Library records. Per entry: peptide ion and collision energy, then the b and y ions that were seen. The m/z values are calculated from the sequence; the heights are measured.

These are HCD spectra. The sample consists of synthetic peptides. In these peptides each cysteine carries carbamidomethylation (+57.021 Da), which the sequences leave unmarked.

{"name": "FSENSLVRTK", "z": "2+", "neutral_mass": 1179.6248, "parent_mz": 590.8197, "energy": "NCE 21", "ms2": [[1034.526, 28, "b9"], [946.532, 31, "y8"], [817.489, 98, "y7"], [703.446, 57, "y6"], [616.414, 33, "y5"], [517.285, 85, "y9++"], [503.330, 62, "y4"], [473.769, 80, "y8++"], [409.248, 36, "y7++"], [404.262, 100, "y3"], [248.160, 25, "y2"], [235.108, 20, "b2"], [147.113, 21, "y1"]]}

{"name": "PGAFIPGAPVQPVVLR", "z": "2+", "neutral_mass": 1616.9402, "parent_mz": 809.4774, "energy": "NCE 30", "ms2": [[1392.836, 1, "y13"], [1245.768, 5, "y12"], [1132.684, 100, "y11"], [1035.631, 4, "y10"], [978.609, 1, "y9"], [907.572, 12, "y8"], [711.382, 3, "b8"], [640.345, 1, "b7"], [583.324, 1, "b6"], [566.846, 7, "y11++"], [486.271, 28, "b5"], [454.290, 1, "y8++"], [387.271, 1, "y3"], [373.187, 58, "b4"], [288.203, 1, "y2"], [226.119, 22, "b3"], [175.119, 2, "y1"], [155.081, 4, "b2"]]}

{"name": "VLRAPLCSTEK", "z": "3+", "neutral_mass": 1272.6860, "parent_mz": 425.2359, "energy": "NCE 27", "ms2": [[998.545, 1, "b9"], [905.440, 1, "y8"], [897.497, 1, "b8"], [834.403, 2, "y7"], [810.465, 1, "b7"], [737.350, 6, "y6"], [650.435, 30, "b6"], [624.266, 62, "y5"], [587.816, 100, "y10++"], [564.298, 1, "b10++"], [537.351, 2, "b5"], [531.274, 47, "y9++"], [499.776, 1, "b9++"], [464.235, 35, "y4"], [453.223, 1, "y8++"], [449.252, 1, "b8++"], [440.298, 27, "b4"], [417.705, 2, "y7++"], [405.736, 3, "b7++"], [377.203, 9, "y3"], [369.261, 4, "b3"], [325.721, 7, "b6++"], [312.637, 8, "y5++"], [276.155, 6, "y2"], [269.179, 57, "b5++"], [232.621, 1, "y4++"], [220.653, 7, "b4++"], [213.160, 3, "b2"], [189.105, 1, "y3++"], [185.134, 1, "b3++"], [147.113, 8, "y1"]]}

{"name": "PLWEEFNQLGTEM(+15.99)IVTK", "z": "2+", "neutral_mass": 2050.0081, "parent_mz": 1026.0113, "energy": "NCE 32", "ms2": [[1396.714, 26, "y12"], [1315.632, 61, "b11"], [1249.646, 25, "y11"], [1135.603, 23, "y10"], [1044.479, 26, "b8"], [1007.544, 73, "y9"], [894.460, 96, "y8"], [802.377, 52, "b6"], [655.309, 67, "b5"], [526.266, 73, "b4"], [397.223, 77, "b3"], [347.229, 74, "y3"], [248.160, 79, "y2"], [211.144, 100, "b2"], [147.113, 48, "y1"]]}

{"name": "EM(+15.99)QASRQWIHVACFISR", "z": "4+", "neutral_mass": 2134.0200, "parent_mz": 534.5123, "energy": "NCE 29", "ms2": [[989.499, 8, "y8"], [852.440, 19, "y7"], [753.371, 40, "y6"], [708.864, 13, "y11++"], [682.334, 25, "y5"], [669.333, 7, "y16+++"], [642.301, 7, "b10++"], [620.321, 100, "y15+++"], [577.635, 67, "y14+++"], [553.956, 31, "y13+++"], [551.795, 5, "y9++"], [524.945, 6, "y12+++"], [522.303, 23, "y4"], [517.230, 3, "b8++"], [495.253, 13, "y8++"], [375.235, 23, "y3"], [341.671, 3, "y5++"], [277.085, 4, "b2"], [262.151, 27, "y2"], [261.655, 3, "y4++"], [175.119, 11, "y1"]]}

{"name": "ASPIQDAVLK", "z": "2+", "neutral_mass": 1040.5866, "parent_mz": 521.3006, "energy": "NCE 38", "ms2": [[883.525, 33, "y8"], [786.472, 74, "y7"], [673.388, 98, "y6"], [545.329, 21, "y5"], [497.272, 15, "b5"], [442.266, 78, "y8++"], [430.302, 18, "y4"], [359.265, 8, "y3"], [260.197, 36, "y2"], [159.076, 36, "b2"], [147.113, 100, "y1"]]}

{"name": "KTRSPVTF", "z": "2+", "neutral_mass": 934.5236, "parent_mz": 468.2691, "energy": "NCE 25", "ms2": [[807.436, 27, "y7"], [770.452, 22, "b7"], [706.388, 4, "y6"], [669.404, 89, "b6"], [473.283, 4, "b4"], [385.730, 100, "b7++"], [335.206, 30, "b6++"], [267.134, 79, "y2"], [166.086, 50, "y1"]]}

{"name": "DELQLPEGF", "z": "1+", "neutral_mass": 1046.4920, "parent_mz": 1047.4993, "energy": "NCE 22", "ms2": [[882.420, 4, "b8"], [825.399, 3, "b7"], [803.430, 3, "y7"], [696.356, 2, "b6"], [690.346, 5, "y6"], [599.304, 51, "b5"], [562.287, 18, "y5"], [486.219, 27, "b4"], [449.203, 100, "y4"], [358.161, 5, "b3"], [352.150, 1, "y3"], [245.077, 2, "b2"]]}